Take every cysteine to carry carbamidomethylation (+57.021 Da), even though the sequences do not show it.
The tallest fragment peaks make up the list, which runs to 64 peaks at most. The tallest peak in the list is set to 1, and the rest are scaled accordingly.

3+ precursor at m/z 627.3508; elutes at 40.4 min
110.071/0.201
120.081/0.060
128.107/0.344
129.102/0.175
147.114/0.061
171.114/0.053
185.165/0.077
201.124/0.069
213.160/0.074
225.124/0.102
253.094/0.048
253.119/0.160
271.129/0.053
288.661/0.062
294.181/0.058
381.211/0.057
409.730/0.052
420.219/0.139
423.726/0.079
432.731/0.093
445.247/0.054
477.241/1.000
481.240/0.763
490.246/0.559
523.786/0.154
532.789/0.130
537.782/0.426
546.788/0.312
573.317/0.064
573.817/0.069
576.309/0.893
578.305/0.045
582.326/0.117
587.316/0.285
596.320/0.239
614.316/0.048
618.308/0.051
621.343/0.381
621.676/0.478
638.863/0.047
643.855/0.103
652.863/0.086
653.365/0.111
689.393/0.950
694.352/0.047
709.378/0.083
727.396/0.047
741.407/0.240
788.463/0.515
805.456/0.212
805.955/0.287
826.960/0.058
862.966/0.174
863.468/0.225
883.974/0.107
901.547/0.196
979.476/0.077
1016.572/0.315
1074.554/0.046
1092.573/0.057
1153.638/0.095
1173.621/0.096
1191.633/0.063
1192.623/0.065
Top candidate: (+42.01)-LDKSQIHDIVLVGGSTR (0.90)
Calculated mass: 1879.0163 Da; Cleavages seen: 12 of 16; Protein match: Heat shock cognate 71 kDa protein (HSPA8, P11142); Protein's organism: Homo sapiens; Order taken from the database: S4-Q5, G14-R17
Identified fragments:
| m/z | ion |
|---|---|
| 420.219 | y4 |
| 477.241 | y5 |
| 576.309 | y6 |
| 288.661 | y6(2+) |
| 689.393 | y7 |
| 788.463 | y8 |
| 901.547 | y9 |
| 1016.572 | y10 |
| 1153.638 | y11 |
| 741.407 | y14(2+) |
| 805.456 | y15(2+) |
| 862.966 | y16(2+) |
| 271.129 | b2 |
| 614.316 | b5 |
| 727.396 | b6 |
| 432.731 | b7(2+) |
| 979.476 | b8 |
| 490.246 | b8(2+) |
| 1092.573 | b9 |
| 546.788 | b9(2+) |
| 1191.633 | b10 |
| 596.320 | b10(2+) |
| 652.863 | b11(2+) |
| 253.119 | b2-18 |
| 381.211 | b3-18 |
| 423.726 | b7-18(2+) |
| 481.240 | b8-18(2+) |
| 1074.554 | b9-18 |
| 537.782 | b9-18(2+) |
| 1173.621 | b10-18 |
| 587.316 | b10-18(2+) |
| 643.855 | b11-18(2+) |
| 128.107 | a1 |
| 621.343 | p-18(3+) |
| 621.676 | p-17(3+) |
| 185.165 | int IV-28 |
| 213.160 | int IV |
| 253.094 | int HD |
| 110.071 | imm(H) |
| 653.365 | b11(2+) isotope |
| 805.955 | y15(2+) isotope |
| 863.468 | y16(2+) isotope |

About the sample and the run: The sample derives from Homo sapiens. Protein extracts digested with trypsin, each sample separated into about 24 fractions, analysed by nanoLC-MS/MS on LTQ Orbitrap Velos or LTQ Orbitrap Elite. Peptides were produced with trypsin as the protease. Peptide fragmentation: HCD.